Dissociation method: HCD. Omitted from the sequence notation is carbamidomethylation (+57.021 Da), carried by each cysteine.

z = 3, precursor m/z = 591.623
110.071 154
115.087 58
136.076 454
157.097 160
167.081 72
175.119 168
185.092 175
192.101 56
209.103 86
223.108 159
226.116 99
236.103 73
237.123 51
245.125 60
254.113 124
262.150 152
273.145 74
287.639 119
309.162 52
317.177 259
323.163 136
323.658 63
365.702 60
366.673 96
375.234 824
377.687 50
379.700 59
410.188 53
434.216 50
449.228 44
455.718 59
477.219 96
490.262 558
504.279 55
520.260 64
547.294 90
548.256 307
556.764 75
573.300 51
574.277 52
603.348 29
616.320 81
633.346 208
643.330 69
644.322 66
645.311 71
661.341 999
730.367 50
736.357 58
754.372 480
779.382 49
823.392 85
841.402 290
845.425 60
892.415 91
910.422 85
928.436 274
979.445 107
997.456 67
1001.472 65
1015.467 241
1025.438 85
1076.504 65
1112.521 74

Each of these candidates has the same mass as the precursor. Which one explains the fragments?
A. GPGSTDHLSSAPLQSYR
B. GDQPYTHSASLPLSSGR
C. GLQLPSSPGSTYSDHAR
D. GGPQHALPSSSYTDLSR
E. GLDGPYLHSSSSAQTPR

Select D (GGPQHALPSSSYTDLSR).

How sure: 0.99
Interpreted peaks: {"imm H": 110.07, "imm Y": 136.08, "int PS-CO": 157.10, "int PS-H2O": 167.08, "y1": 175.12, "int PS": 185.09, "int HA": 209.10, "int PQ": 226.12, "y4-NH3(2+)": 237.12, "y2-NH3": 245.13, "y2": 262.15, "y3": 375.23, "y6(2+)": 377.69, "b8(2+)": 379.70, "int PQHA": 434.22, "a5": 449.23, "y8-H2O(2+)": 455.72, "b5": 477.22, "y4": 490.26, "a6": 520.26, "int PQHAL": 547.29, "b6": 548.26, "y10(2+)": 556.76, "y5-H2O": 573.30, "y5-NH3": 574.28, "a7": 633.35, "b7-H2O": 643.33, "b7": 661.34, "y6-H2O": 736.36, "y6": 754.37, "y7-H2O": 823.39, "y7": 841.40, "b9": 845.43, "y8-H2O": 910.42, "y8": 928.44, "y9-H2O": 997.46, "b11-H2O": 1001.47, "y9": 1015.47, "y10": 1112.52}